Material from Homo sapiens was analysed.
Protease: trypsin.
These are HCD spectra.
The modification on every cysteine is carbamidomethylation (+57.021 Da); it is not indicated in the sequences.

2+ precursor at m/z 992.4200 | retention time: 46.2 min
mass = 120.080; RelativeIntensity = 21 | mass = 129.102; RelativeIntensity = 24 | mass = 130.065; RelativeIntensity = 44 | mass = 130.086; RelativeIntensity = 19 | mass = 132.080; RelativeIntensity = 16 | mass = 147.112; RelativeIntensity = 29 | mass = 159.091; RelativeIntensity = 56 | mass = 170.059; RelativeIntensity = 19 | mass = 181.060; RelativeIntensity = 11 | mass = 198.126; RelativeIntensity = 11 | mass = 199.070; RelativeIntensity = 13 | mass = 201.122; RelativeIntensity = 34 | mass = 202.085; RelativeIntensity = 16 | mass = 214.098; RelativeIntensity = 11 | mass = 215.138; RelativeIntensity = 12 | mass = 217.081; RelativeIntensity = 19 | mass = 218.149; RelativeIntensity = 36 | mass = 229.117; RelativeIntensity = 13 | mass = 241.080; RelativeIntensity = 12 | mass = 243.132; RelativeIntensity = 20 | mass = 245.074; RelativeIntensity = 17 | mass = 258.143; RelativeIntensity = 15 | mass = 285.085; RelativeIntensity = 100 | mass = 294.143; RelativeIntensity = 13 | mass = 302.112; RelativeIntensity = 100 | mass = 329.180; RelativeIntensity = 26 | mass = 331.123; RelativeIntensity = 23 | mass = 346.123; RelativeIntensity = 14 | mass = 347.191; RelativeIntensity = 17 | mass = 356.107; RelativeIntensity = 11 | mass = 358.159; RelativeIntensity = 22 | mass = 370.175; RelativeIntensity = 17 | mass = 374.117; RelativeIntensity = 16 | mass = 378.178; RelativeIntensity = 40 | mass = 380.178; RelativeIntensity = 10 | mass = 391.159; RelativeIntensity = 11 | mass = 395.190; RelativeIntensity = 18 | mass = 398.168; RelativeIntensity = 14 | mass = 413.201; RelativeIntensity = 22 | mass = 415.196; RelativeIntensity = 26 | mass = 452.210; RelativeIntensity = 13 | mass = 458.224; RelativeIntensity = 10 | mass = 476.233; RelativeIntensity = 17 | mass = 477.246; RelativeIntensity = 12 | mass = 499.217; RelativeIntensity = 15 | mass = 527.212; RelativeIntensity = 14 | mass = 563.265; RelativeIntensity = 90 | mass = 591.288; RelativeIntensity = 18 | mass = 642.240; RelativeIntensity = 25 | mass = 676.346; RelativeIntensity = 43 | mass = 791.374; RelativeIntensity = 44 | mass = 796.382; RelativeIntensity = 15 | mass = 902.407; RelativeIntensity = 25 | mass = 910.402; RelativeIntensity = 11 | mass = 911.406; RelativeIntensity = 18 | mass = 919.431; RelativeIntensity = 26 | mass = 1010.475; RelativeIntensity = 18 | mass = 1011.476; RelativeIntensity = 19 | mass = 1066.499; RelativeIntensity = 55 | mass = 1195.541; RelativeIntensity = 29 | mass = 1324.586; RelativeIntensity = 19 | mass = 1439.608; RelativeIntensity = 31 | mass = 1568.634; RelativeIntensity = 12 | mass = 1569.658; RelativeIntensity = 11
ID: WDLEDEEFQDISEEAK picked at isotope +1 (good)
Share of listed intensity explained: 61%
Observed mass: 1982.825 Da (M+1 peak)
Order not fixed by the main ion series: W1-D2
Identified fragments:
147.112 → y1
218.149 → y2
347.191 → y3
476.233 → y4
563.265 → y5
676.346 → y6
791.374 → y7
919.431 → y8
1066.499 → y9
1195.541 → y10
1324.586 → y11
1439.608 → y12
302.112 → b2
415.196 → b3
129.102 → y1-18
130.086 → y1-17
201.122 → y2-17
329.180 → y3-18
458.224 → y4-18
902.407 → y8-17
199.070 → int SE-18
215.138 → int LE-28
217.081 → int SE
229.117 → int DL
243.132 → int LE
245.074 → int ED
346.123 → int SEE
356.107 → int EDE-18
358.159 → int DLE
374.117 → int EDE
391.159 → int FQD
120.080 → imm(F)
159.091 → imm(W)